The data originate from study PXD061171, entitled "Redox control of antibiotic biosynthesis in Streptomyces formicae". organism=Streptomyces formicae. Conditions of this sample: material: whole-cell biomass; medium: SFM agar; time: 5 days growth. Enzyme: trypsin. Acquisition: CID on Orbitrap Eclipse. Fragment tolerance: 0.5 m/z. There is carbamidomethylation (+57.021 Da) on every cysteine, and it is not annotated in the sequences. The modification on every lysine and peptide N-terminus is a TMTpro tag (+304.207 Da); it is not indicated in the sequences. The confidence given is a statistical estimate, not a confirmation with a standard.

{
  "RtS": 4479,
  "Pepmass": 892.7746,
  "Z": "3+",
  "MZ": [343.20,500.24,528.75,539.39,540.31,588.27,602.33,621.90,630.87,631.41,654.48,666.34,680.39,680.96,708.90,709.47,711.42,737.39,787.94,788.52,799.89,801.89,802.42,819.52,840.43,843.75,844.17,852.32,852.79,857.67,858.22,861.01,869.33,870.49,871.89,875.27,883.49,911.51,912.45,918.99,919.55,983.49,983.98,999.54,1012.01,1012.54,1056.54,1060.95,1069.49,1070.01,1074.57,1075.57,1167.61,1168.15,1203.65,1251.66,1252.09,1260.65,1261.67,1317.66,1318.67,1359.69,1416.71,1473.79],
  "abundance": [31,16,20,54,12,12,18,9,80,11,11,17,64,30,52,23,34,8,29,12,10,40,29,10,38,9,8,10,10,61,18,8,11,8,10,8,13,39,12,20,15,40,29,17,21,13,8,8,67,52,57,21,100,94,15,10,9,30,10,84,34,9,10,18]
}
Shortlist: {"HGTVNADGFGVGWYAEGDPVPAR": "99%"}
PTMs: only the fixed ones
Explained intensity: 64%
Cleavages seen: 11 of 22
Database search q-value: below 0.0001
Source protein: Gamma-glutamyl-hercynylcysteine sulfoxide hydrolase (egtC, A0A291QLX8)
Protein positions: 37-59
Species: Streptomyces formicae
Order taken from the database: H1-D7, G8-F9, G10-V11, G12-W13, P19-V20, P21-A22
Fragment assignments:
343.20 y(3)
500.24 b(7)^2+
539.39 y(5)
540.31 y(5) M+1
602.33 b(9)^2+
621.90 y(11)-H2O^2+ or b(10)-H2O^2+
630.87 y(11)^2+ or b(10)^2+
654.48 y(6)
680.39 b(11)^2+
708.90 y(13)^2+ or b(12)^2+
711.42 y(7)
737.39 y(14)^2+
801.89 b(13)^2+
840.43 y(8)
883.49 b(14)^2+
911.51 y(9)
912.45 y(9) M+1
918.99 b(15)^2+
983.49 b(16)^2+
999.54 b(7)
1012.01 b(17)^2+
1069.49 b(18)^2+
1074.57 y(10)
1075.57 y(10) M+1
1167.61 b(20)^2+
1203.65 b(9)
1251.66 b(22)^2+
1260.65 y(11) or b(10)
1317.66 y(12)
1318.67 y(12) M+1
1359.69 b(11)
1416.71 y(13) or b(12)
1473.79 y(14)